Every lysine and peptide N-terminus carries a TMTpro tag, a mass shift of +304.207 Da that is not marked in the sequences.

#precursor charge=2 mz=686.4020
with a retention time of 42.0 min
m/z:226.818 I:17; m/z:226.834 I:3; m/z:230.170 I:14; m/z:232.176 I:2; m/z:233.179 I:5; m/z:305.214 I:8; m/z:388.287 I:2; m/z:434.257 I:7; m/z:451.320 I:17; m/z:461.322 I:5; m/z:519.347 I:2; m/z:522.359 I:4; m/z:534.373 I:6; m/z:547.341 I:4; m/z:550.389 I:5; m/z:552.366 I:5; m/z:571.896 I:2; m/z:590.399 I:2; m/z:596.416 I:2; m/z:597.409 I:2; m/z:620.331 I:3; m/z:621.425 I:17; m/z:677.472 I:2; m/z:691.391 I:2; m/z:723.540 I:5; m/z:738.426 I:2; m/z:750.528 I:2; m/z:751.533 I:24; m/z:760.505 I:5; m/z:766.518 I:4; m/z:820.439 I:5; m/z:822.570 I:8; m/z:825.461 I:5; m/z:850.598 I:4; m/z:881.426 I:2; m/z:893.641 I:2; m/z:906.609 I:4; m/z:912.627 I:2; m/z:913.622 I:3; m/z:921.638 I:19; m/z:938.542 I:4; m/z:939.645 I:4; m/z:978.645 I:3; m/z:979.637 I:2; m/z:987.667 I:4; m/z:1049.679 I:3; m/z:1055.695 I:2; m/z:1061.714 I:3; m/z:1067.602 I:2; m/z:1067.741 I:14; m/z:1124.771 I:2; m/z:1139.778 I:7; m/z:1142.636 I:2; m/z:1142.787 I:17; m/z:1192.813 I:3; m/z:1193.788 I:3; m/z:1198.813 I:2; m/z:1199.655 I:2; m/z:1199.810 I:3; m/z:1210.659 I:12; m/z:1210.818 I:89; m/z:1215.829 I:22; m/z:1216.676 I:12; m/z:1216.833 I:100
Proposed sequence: EISGETK (prob. 90%)
Modifications: only the fixed ones | Formula: C47[13C]14H104N10[15N]4O20 | Error: -0.6 ppm | Cleavages seen: 6 of 6 | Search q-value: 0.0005 | Protein's organism: Bdellovibrio bacteriovorus | Neutral mass: 1370.789 Da | Stretches of unproven order: none
Ion assignments: 451.32 y1 | 305.21 whole tag | 434.26 b1 | 825.46 y5 | 820.44 b5 | 552.37 y2 | 547.34 b2 | 938.54 y6 | 738.43 y4 | 691.39 b4 | 519.35 a2

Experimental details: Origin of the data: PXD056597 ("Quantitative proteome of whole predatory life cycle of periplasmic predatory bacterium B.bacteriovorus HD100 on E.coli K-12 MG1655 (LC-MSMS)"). The specimen is from Bdellovibrio bacteriovorus HD100. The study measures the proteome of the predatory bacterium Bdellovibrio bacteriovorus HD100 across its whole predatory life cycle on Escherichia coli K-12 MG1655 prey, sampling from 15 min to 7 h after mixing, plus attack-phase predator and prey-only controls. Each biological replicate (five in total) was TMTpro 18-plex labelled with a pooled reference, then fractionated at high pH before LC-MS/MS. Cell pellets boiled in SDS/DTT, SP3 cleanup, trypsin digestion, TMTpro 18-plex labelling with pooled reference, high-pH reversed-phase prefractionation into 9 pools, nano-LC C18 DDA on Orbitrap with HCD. Recorded for this sample: strain: HD100 and K-12 MG1655; material: cell pellet; genotype: wild type; medium: Ca/HEPES buffer. The digestion used trypsin. Tandem mass spectra were obtained on Orbitrap Fusion Lumos.